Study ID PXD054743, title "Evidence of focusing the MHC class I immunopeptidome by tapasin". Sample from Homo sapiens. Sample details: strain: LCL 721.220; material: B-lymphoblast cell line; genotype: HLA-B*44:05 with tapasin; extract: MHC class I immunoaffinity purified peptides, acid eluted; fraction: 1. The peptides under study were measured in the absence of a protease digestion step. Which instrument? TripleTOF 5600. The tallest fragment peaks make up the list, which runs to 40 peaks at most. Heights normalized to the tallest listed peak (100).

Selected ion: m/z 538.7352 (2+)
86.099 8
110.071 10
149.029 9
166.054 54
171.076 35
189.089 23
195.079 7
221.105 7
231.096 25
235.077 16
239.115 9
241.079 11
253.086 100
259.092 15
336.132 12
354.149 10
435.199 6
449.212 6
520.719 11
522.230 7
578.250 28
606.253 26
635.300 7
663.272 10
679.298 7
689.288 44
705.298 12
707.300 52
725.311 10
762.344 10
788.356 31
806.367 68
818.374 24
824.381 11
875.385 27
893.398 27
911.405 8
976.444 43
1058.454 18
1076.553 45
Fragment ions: y_1 +M(+15.99) = 166.054 | y_2 +S = 253.086 | y_7 = 818.374 | b_2 +EE = 259.092 | b_6 = 725.311 | b_7 +V = 824.381 | b_8 +S = 911.405 | y_2-CH4SO = 189.089 | y_2-H2O = 235.077 | b_2-H2O = 241.079 | b_5-H2O = 606.253 | b_6-H2O = 707.300 | b_7-H2O = 806.367 | b_8-H2O = 893.398 | a_2 = 231.096 | HT-H2O internal = 221.105 | HT internal = 239.115 | Imm-L/I = 86.099 | Imm-H = 110.071
Ranked matches:
1) EELDHTVSM(+15.99), probability 99%
Mods: oxidation on M9
Molecular formula: C43H69N11O19S
Calculated monoisotopic mass: 1075.4492 Da
Cleavages seen: 4 of 8
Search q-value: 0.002
Source protein: LIM domain kinase 2 (LIMK2, P53671)
Taxon: Homo sapiens
Order not shown by the fragments: L3-T6